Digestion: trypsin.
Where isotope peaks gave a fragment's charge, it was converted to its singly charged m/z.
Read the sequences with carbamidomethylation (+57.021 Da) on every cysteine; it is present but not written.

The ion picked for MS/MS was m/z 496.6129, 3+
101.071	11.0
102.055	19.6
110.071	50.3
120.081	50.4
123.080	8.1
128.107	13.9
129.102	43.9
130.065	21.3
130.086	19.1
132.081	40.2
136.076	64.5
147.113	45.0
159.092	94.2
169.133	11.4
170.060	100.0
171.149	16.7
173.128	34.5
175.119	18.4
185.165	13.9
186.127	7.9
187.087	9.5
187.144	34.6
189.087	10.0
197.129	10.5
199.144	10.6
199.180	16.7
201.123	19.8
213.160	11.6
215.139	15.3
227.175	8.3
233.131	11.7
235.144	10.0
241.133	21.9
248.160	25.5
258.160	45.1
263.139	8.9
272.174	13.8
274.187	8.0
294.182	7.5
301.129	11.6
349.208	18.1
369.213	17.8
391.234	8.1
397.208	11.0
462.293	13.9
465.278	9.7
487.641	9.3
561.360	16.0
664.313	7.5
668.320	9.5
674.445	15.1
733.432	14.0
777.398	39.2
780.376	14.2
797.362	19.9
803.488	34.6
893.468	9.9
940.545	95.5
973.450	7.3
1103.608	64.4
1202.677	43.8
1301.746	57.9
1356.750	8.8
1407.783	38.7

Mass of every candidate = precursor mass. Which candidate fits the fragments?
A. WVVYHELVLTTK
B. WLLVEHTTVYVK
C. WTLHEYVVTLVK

A, namely WVVYHELVLTTK.

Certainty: confident, 99%
Assigned peaks: 147.113: y1 | 248.160: y2 | 349.208: y3 | 462.293: y4 | 561.360: y5 | 674.445: y6 | 803.488: y7 | 940.545: y8 | 1103.608: y9 | 1202.677: y10 | 1301.746: y11 | 129.102: y1-H2O | 130.086: y1-NH3 | 258.160: a2 | 171.149: int VV-CO | 185.165: int LV-CO | 187.144: int LT-CO | 197.129: int LT-H2O | 199.144: int VV | 213.160: int LV | 215.139: int LT | 235.144: int VY-CO | 263.139: int VY | 301.129: int YH | 102.055: E immonium | 110.071: H immonium | 136.076: Y immonium | 159.092: W immonium